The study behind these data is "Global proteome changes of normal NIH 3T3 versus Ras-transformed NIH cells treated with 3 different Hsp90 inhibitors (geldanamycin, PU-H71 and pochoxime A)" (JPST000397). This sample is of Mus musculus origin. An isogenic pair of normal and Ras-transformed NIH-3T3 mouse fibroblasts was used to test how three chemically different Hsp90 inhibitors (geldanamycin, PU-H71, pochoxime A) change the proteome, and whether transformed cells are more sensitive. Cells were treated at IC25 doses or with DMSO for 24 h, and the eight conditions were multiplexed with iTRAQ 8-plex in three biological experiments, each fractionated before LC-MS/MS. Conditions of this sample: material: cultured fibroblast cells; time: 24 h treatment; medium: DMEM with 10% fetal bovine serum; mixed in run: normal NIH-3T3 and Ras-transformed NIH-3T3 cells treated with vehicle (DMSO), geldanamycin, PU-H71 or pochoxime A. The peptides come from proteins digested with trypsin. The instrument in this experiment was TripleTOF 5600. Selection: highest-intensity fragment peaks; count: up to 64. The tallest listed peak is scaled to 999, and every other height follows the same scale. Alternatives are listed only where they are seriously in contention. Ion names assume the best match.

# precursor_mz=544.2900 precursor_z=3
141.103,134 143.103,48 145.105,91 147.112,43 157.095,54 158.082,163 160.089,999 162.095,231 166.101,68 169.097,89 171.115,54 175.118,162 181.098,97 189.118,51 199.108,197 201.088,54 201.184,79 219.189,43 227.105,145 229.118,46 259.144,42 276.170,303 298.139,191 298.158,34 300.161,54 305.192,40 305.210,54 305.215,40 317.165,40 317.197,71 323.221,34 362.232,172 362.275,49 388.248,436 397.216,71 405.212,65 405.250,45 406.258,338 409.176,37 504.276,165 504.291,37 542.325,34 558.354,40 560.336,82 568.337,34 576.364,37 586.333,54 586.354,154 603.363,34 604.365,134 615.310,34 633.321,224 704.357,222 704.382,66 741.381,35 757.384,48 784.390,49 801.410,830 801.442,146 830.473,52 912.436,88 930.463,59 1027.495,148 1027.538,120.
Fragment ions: y1 at 175.12, y2 at 276.17, y3 at 405.21, y4 at 504.28, y5 at 633.32, y5++ at 317.17, y6 at 704.36, y7 at 801.41, y8 at 930.46, y9 at 1027.50, b1 at 406.26, b3 at 604.37, b5 at 830.47, y2-NH3 at 259.14, y5-H2O at 615.31, y7-NH3 at 784.39, y8-H2O at 912.44, b3-H2O at 586.35, a3 at 576.36, internal EPA at 298.14, whole tag at 305.22
First choice: [+304.2054]-TPTPEPAEVETR
P(correct): 99%
Other contenders: none close
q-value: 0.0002; Organism: Mus musculus; Precursor neutral mass: 1629.848 Da